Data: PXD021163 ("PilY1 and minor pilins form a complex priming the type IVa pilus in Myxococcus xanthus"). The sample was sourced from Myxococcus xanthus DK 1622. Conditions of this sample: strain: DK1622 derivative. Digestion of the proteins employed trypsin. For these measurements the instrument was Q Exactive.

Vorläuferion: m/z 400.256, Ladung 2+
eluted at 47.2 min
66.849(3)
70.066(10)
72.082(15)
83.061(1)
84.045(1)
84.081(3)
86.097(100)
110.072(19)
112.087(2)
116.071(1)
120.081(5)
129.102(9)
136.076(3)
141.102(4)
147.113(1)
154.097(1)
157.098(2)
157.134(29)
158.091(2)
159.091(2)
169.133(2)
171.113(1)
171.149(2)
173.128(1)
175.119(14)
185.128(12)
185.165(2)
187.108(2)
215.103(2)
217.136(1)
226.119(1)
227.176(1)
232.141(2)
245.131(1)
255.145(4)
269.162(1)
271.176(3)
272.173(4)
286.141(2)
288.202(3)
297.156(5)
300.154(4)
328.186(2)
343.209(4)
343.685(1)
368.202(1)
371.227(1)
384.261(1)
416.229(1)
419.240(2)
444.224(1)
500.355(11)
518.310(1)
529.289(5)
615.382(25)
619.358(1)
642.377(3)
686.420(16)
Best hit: LADVLLR
Confidence: 98%
Modified residues: none; Elemental formula: C36H66N10O10; Theoretical neutral mass: 798.4963 Da; Explained intensity: 68%; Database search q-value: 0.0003; Order taken from the database: V4-L5
What each peak is:
immonium V: 72.082
immonium L/I: 86.097
immonium R-NH3: 112.087
a2: 157.134
y1-NH3: 158.091
y1: 175.119
b2: 185.128
internal-DV-CO: 187.108
internal-DV: 215.103
internal-LL: 227.176
y2-NH3: 271.176
internal-ADV: 286.141
y2: 288.202
b3: 300.154
internal-DVL: 328.186
y3-NH3: 384.261
y4: 500.355
y5: 615.382
y6: 686.420